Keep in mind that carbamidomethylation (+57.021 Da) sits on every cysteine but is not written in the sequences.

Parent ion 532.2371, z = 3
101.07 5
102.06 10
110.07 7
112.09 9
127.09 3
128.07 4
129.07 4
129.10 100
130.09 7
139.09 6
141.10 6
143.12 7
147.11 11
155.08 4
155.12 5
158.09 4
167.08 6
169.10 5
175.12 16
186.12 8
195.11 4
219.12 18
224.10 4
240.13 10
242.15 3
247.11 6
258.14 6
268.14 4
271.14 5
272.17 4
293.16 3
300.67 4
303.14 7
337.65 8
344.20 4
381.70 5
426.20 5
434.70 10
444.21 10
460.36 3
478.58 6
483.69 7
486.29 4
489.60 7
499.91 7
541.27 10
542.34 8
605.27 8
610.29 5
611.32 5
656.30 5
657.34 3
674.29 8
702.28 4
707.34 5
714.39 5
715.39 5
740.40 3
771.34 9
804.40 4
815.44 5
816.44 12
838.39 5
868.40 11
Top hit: not identified
Neutral mass: 1593.689 Da

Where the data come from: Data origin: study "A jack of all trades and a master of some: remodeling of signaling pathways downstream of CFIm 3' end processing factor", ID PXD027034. In terms of species, the sample is from Homo sapiens. Experimental condition: material: cultured cells (cell line). Mass spectrometer used: Q Exactive HF.